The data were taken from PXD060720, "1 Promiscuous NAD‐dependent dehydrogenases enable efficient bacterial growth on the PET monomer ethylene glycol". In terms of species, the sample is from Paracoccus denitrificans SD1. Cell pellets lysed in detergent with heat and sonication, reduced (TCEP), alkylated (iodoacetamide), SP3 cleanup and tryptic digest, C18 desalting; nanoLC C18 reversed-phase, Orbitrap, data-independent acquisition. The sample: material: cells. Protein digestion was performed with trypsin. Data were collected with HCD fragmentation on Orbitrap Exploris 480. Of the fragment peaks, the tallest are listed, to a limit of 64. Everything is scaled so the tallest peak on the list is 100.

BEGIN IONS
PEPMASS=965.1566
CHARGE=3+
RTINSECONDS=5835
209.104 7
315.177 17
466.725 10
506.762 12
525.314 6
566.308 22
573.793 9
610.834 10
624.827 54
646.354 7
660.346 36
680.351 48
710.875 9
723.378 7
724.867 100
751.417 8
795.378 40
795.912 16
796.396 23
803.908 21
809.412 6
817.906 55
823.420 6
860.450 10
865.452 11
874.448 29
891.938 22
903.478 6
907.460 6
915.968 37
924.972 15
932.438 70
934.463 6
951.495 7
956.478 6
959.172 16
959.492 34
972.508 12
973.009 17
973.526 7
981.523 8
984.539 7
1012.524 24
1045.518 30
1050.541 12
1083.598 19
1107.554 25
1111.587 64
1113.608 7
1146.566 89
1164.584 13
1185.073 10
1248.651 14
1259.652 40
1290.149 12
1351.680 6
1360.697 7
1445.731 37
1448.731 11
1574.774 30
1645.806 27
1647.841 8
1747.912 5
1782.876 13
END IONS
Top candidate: ASRPLPENFVHAEWITLHDNPFFR 99%
Modifications: none
Chemical formula: C135H193N37O35
Monoisotopic mass: 2892.4460 Da
Mass error: +0.7 ppm
Cleavages seen: 15 of 23
Protein match: Aminopyrimidine aminohydrolase (Pden_3673, A1B896)
Residues: 148-171
Organism: Paracoccus denitrificans
Identified fragments:
b13++ 724.87
y9+ 1146.57
y7+ 932.44
b10+ 1111.59
b14++ 817.91
b11++ 624.83
y5+ 680.35
y6+ 795.38
y10+ 1259.65
b16-H2O++ 915.97
y11+ 1445.73
b12++ 660.35
y8+ 1045.52
y12+ 1574.77
b15++ 874.45
y13+ 1645.81
b19++ 1107.55
b9+ 1012.52
y4+ 566.31
y14++ 891.94
a10+ 1083.60
b17-NH3++ 973.01
b3+ 315.18
b16++ 924.97
b11+ 1248.65
y14+ 1782.88
b20++ 1164.58
b17-H2O++ 972.51
y21++ 1290.15
b9++ 506.76
b13+ 1448.73
b8+ 865.45
y19++ 1185.07
y7++ 466.73
y9++ 573.79
b17++ 981.52
HA internal 209.10
b5+ 525.31